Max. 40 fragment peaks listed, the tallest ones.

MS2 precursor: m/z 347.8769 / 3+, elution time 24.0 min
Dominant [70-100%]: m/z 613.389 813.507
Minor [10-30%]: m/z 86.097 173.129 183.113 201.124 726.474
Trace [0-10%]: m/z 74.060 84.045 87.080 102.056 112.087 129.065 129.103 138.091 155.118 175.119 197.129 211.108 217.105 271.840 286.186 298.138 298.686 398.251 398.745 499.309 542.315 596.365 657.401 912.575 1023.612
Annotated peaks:
| m/z | ion |
|---|---|
| 175.12 | y1 +R |
| 613.39 | y5 |
| 726.47 | y6 +L |
| 813.51 | y7 +S |
| 271.84 | y7^3 |
| 912.58 | y8 +V |
| 499.31 | y4-NH3 |
| 596.37 | y5-NH3 |
| 298.69 | y5-NH3^2 |
| 398.25 | y7-H2O^2 |
| 398.75 | y7-NH3^2 |
| 211.11 | b2-H2O |
| 298.14 | b3-H2O |
| 102.06 | a1 |
| 201.12 | a2 |
| 84.05 | Imm-E-H2O |
| 86.10 | Imm-L/I |
| 112.09 | Imm-R-NH3 |
Candidate peptides:
1. EVSLPKRGR, 0.99
Modifications: none
Elemental formula: C44H80N16O13
Precursor error: -0.2 ppm
Matched intensity: 80%
Bond coverage: 5 of 8
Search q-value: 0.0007
Protein: Bromodomain adjacent to zinc finger domain protein 1A (BAZ1A, Q9NRL2)
Position in protein: 1257-1265
Organism: Homo sapiens
Measured neutral mass: 1040.609 Da
Order not shown by the fragments: P5-G8

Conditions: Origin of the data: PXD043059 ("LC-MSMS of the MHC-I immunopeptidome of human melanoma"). The analysed material came from Homo sapiens. Recorded for this sample: extract: MHC class I immunoprecipitated peptides. Protease treatment was omitted before the peptides were measured. For these measurements the instrument was orbitrap.